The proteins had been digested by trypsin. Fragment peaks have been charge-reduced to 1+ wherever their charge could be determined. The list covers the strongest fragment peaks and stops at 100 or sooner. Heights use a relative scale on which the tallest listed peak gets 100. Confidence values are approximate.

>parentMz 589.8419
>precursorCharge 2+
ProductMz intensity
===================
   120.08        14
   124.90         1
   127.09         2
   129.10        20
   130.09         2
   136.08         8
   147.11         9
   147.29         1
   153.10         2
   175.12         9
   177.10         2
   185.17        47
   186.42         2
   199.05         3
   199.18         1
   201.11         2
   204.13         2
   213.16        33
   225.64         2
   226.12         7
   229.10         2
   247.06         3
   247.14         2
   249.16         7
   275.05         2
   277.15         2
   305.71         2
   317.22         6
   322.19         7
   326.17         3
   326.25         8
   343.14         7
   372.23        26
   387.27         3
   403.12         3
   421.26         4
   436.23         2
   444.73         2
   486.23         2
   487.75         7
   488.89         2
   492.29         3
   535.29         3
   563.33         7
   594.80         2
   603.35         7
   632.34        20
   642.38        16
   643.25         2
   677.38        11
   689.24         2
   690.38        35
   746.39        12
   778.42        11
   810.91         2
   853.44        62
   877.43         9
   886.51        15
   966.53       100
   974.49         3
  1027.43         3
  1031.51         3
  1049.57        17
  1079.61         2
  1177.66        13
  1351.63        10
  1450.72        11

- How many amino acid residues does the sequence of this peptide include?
  Residues: 10.

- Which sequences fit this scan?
  VILYSTDVLR
Reliability: firm
Could also be: none close

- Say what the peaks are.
  y8 966.53, y7 853.44, a2 185.17, y6 690.38, b2 213.16, y1 175.12, Y immonium 136.08, b3 326.25, y5 603.35, int. LY-CO 249.16, y3 387.27, y9 1079.61, int. LY 277.15

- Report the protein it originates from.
  Very low-density lipoprotein receptor-like isoform X8 (LOC118276760, A0A9R0DX10, Spodoptera frugiperda), residues 699 to 708; the same sequence is also encoded elsewhere (other genes: 1).

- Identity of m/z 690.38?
  m/z 690.38 corresponds to y6, i.e. the last 6 residues (STDVLR), charge 1+.

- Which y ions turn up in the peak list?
  y1, y3, y5, y6, y7, y8 and y9.